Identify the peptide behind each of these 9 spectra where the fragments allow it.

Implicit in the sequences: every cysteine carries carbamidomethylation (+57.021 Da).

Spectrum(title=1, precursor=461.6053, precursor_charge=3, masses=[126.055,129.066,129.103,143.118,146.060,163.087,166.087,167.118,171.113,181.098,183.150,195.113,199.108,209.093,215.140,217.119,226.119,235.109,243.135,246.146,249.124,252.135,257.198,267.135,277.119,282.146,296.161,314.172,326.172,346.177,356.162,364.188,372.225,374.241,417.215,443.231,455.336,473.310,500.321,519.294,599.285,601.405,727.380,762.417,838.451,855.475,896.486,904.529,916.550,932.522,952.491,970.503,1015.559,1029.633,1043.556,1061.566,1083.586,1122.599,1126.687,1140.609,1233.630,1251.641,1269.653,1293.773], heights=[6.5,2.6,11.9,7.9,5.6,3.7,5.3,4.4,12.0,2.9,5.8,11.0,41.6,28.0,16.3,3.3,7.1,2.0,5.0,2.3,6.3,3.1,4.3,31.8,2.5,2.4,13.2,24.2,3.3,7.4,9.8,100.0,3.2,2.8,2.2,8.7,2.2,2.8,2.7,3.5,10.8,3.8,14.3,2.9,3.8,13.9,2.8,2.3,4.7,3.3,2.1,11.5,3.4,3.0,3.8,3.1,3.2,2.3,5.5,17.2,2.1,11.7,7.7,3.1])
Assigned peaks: y2 = 246.146, y3 = 374.241, y4 = 473.310, y5 = 601.405, y8 = 916.550, y9 = 1029.633, y10 = 1126.687, b2 = 129.066
Assignment: AGQPLDTVKVKVQ
Confidence: strong, 90%
Monoisotopic mass: 1381.7929 Da | Cleavage: one end was not made by the enzyme

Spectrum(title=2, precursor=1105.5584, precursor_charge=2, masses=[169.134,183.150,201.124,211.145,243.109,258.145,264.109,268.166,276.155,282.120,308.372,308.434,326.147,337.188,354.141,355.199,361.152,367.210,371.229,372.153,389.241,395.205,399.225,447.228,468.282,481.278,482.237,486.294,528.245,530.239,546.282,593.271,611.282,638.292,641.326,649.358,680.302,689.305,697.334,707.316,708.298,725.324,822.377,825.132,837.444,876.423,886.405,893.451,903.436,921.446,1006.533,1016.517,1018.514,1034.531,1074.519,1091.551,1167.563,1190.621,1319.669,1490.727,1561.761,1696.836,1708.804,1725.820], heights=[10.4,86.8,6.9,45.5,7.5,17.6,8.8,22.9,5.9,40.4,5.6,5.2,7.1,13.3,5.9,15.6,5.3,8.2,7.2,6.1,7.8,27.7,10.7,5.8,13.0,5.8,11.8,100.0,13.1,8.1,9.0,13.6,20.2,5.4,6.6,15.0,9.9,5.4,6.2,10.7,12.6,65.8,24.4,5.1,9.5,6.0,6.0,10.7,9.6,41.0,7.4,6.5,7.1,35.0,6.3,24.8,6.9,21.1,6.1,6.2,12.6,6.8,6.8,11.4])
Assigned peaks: y3 = 276.155, y4 = 389.241, y5 = 486.294, y6 = 649.358, b3 = 282.120, b4 = 395.205, b5 = 482.237, b6 = 611.282, b7 = 725.324, b8 = 822.377, b9 = 921.446, b10 = 1034.531, b11 = 1091.551, b11(2+) = 546.282, b12 = 1190.621, b13 = 1319.669, b15 = 1490.727, b16 = 1561.761, y2-18 = 201.124, y3-18 = 258.145, y4-18 = 371.229, y5-18 = 468.282, b3-18 = 264.109, b6-18 = 593.271, b7-18 = 707.316, b7-17 = 708.298, b9-18 = 903.436, b10-18 = 1016.517, b11-17 = 1074.519, a4 = 367.210, a7 = 697.334, a9 = 893.451, a10 = 1006.533, internal-PI-28 = 183.150, internal-PI = 211.145, internal-GNA = 243.109, internal-PIG = 268.166, internal-PIGS = 355.199, internal-EGNA = 372.153, internal-IGVE = 399.225
Assignment: SGHLSENPVIGVEGNAYPIGSL
Confidence: very strong, 99%
Monoisotopic mass: 2209.1015 Da | Cleavage: one end was not made by the enzyme

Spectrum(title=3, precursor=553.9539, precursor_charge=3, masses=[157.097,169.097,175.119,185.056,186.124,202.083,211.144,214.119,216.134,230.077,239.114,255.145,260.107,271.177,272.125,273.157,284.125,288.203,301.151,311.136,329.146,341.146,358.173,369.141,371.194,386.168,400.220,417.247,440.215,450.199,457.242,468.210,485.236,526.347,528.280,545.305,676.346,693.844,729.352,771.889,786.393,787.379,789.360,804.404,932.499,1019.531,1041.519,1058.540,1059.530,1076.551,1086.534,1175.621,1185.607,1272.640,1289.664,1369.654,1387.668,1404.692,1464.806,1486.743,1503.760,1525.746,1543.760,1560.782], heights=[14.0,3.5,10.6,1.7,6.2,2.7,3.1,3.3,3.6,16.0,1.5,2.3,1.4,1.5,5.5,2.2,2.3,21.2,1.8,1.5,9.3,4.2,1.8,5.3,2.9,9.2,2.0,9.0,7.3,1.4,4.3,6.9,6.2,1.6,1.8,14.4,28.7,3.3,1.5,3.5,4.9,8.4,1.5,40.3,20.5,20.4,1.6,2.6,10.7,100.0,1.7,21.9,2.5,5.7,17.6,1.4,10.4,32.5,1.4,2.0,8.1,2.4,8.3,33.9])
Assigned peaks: y1 = 175.119, y2 = 288.203, y3 = 417.247, y4 = 545.305, y4(2+) = 273.157, y5 = 676.346, y6 = 804.404, y7 = 932.499, y8 = 1019.531, y9 = 1076.551, y10 = 1175.621, y11 = 1289.664, y12 = 1404.692, y13 = 1503.760, y14 = 1560.782, b2 = 157.097, b4 = 371.194, b5 = 485.236, y2-17 = 271.177, y3-17 = 400.220, y4-17 = 528.280, y6-18 = 786.393, y6-17 = 787.379, y9-18 = 1058.540, y9-17 = 1059.530, y11-17 = 1272.640, y12-17 = 1387.668, y12-18(2+) = 693.844, y13-17 = 1486.743, y14-17 = 1543.760, y14-18(2+) = 771.889, b5-17 = 468.210, a5 = 457.242, internal-NV-28 = 186.124, internal-DN-28 = 202.083, internal-NV = 214.119, internal-SK = 216.134, internal-DN = 230.077, internal-QM = 260.107, internal-GVD = 272.125, internal-VDN = 329.146, internal-NVGS = 358.173, internal-GVDN = 386.168
Assignment: VGVDNVGSKQMQEIR
Confidence: very strong, 99%
Monoisotopic mass: 1658.8410 Da | Cleavage: one end was not made by the enzyme

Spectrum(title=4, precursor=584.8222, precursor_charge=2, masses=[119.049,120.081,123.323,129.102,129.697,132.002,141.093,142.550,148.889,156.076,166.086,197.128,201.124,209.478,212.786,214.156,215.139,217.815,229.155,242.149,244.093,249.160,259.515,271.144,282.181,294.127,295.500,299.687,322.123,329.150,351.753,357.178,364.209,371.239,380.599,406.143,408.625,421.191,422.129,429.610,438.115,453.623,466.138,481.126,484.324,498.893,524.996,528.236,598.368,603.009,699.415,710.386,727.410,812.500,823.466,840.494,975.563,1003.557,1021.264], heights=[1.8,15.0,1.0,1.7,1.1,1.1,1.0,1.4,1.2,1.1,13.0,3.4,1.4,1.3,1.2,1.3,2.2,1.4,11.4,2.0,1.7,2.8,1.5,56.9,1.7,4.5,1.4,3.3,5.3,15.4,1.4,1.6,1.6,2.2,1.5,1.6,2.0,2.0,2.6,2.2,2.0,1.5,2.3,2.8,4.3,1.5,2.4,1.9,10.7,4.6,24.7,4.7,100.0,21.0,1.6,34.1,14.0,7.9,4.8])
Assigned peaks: y1 = 166.086, y2 = 329.150, b3 = 371.239, b4 = 484.324, b5 = 598.368, b5(2+) = 299.687, b6 = 727.410, b6(2+) = 364.209, b7 = 840.494, b8 = 1003.557, b6-17 = 710.386, b7-17 = 823.466, a6 = 699.415, a7 = 812.500, a8 = 975.563, internal-LT-18 = 197.128, internal-LT = 215.139, internal-NE = 244.093, internal-INE = 357.178, immonium F = 120.081
Assignment: RLTINEIYF
Confidence: very strong, 99%
Monoisotopic mass: 1167.6288 Da | Cleavage: one end was not made by the enzyme

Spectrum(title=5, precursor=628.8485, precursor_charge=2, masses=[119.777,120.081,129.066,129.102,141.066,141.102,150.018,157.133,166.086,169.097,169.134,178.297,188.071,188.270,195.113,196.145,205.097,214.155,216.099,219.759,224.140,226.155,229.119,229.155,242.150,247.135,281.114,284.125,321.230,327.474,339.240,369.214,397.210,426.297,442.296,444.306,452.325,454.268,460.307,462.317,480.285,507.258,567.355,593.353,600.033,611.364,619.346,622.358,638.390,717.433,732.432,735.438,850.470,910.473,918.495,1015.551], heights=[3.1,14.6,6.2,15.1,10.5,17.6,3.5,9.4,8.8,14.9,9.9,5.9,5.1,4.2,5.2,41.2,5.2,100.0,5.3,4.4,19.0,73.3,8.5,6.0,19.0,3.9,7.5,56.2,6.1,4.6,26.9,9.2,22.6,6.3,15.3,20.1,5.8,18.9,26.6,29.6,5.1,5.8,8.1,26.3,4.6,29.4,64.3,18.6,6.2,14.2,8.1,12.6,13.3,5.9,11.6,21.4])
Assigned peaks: y1 = 166.086, y2 = 281.114, y5 = 619.346, y6 = 732.432, y8 = 918.495, y9 = 1015.551, b2 = 242.150, b2-18 = 224.140, b5-18 = 507.258, b9-17(2+) = 480.285, a2 = 214.155, internal-PAD = 284.125, internal-LPK = 339.240, internal-LPAD = 397.210, internal-LPKI = 452.325, internal-DLPK = 454.268, internal-PADLPK = 622.358, immonium F = 120.081
Assignment: QLPADLPKIDF
Confidence: very strong, 99%
Monoisotopic mass: 1255.6812 Da | Cleavage: one end was not made by the enzyme

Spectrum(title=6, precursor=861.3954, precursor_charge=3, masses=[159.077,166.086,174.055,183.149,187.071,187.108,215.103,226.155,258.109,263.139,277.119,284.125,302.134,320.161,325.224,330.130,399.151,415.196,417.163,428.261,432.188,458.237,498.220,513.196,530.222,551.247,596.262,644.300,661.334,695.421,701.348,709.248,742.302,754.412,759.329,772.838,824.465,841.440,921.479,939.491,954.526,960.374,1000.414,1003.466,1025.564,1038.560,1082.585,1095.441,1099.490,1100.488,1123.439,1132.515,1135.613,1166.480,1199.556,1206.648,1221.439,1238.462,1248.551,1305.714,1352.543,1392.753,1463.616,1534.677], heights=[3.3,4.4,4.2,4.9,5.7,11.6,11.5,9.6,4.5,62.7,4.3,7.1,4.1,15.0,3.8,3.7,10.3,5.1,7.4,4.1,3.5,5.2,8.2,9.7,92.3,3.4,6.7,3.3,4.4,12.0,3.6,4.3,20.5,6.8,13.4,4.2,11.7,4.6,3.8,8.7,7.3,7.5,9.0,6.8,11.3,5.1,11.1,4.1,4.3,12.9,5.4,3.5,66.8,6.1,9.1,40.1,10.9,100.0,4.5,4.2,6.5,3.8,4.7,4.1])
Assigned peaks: y1 = 166.086, y2 = 263.139, y3 = 320.161, b3 = 415.196, b4 = 530.222, b6 = 742.302, b7 = 960.374, b8 = 1123.439, b9 = 1238.462, b11 = 1463.616, y10-17 = 1003.466, b4-17 = 513.196, b9-17 = 1221.439, b12-18(2+) = 772.838, a8 = 1095.441, internal-GE-28 = 159.077, internal-GE = 187.071, internal-PK = 226.155, internal-PKV = 325.224, internal-PDW(+31.99)YD = 709.248
Assignment: REEDPDW(+31.99)YDPKVKDGESLAGPF
Confidence: weak, 40%

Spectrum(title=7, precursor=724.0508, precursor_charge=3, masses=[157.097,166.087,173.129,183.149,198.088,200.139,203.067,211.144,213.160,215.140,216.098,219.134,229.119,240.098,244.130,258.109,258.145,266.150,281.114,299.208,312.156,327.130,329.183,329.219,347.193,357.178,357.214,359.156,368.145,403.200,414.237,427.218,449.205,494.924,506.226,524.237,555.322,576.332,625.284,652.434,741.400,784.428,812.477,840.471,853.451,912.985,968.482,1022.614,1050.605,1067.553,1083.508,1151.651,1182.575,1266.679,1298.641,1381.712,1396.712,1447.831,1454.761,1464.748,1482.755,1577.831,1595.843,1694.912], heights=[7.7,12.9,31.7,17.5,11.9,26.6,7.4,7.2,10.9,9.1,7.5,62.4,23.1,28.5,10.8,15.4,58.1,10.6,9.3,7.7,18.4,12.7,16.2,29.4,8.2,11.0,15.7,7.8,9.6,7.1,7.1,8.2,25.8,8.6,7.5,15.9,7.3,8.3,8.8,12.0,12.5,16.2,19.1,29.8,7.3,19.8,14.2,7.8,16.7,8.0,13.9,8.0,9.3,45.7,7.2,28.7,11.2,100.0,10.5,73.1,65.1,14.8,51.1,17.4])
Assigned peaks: y2 = 219.134, y3 = 347.193, b2 = 200.139, b3 = 299.208, b4 = 414.237, b7 = 741.400, b8 = 840.471, b10 = 1050.605, b11 = 1151.651, b11(2+) = 576.332, b12 = 1266.679, b13 = 1381.712, b14 = 1482.755, b15 = 1595.843, b16 = 1694.912, y3-18 = 329.183, y14-18(2+) = 784.428, b14-18 = 1464.748, b15-18 = 1577.831, a8 = 812.477, a10 = 1022.614, a14 = 1454.761, internal-PI-28 = 183.149, internal-QS-18 = 198.088, internal-PI = 211.144, internal-IV = 213.160, internal-IT = 215.140, internal-QS = 216.098, internal-VE = 229.119, internal-EQ-18 = 240.098, internal-EQ = 258.109, internal-VEQ = 357.178, internal-PITD = 427.218
Assignment: AKVDGNRVPITDN(+0.98)TIVEQSL
Confidence: very strong, 98%
Monoisotopic mass: 2169.1277 Da

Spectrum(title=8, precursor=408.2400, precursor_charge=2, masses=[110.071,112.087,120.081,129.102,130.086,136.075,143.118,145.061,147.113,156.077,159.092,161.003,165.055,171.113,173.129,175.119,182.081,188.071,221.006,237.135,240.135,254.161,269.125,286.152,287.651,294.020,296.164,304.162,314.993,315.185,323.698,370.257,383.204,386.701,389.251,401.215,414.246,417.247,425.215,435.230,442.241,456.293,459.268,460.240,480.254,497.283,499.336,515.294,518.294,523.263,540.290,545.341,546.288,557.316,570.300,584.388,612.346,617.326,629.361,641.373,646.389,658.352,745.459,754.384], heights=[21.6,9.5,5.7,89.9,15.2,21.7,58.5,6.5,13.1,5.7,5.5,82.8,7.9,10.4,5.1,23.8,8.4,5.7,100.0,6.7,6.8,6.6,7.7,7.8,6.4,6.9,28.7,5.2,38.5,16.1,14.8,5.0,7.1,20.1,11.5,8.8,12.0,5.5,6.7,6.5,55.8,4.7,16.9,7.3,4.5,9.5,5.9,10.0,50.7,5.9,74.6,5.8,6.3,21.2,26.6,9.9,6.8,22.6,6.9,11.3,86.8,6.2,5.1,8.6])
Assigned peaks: y1 = 147.113, y5 = 546.288, b4 = 442.241, b5 = 570.300, y1-18 = 129.102, y1-17 = 130.086, y6-18 = 641.373, b4-17 = 425.215, a4 = 414.246, immonium R-17 = 112.087
Assignment: RIGDQVK
Confidence: moderate, 80%

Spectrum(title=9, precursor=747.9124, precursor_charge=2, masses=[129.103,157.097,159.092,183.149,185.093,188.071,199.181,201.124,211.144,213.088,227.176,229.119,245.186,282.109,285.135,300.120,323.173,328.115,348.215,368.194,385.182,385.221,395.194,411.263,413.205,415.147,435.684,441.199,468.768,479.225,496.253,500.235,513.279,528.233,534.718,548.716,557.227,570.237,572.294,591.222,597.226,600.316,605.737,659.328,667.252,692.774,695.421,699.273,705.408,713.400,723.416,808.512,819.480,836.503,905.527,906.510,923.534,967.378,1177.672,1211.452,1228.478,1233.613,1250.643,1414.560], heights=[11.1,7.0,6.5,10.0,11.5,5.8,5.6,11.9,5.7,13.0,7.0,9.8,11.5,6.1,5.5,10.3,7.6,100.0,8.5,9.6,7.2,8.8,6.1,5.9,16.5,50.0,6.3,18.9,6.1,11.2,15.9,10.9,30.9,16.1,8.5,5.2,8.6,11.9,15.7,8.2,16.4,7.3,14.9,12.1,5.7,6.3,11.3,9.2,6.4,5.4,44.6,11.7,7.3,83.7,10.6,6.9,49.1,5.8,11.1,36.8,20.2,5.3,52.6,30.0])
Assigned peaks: y2 = 245.186, y5 = 572.294, y6 = 659.328, b4 = 385.221, b5 = 513.279, b7 = 723.416, b8 = 836.503, b9 = 923.534, b12 = 1250.643, y2-18 = 227.176, b4-17 = 368.194, b5-17 = 496.253, b7-18 = 705.408, b8-17 = 819.480, b9-18 = 905.527, b9-17 = 906.510, b12-17 = 1233.613, a7 = 695.421, a8 = 808.512, internal-SPD-18 = 282.109, internal-SPD = 300.120, internal-PDD = 328.115, internal-GAQQ = 385.182, internal-PIIS = 411.263, internal-ISPD = 413.205, internal-SPDD = 415.147, internal-PDDL = 441.199
Assignment: KGAQQPIISPDDLL
Confidence: strong, 90%
Monoisotopic mass: 1493.8090 Da | Cleavage: one end was not made by the enzyme

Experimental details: Organism(s): Caenorhabditis elegans. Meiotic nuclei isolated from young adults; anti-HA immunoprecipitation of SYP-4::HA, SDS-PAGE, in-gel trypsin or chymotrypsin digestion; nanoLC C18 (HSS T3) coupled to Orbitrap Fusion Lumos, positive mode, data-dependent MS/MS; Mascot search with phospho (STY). The protease used was chymotrypsin.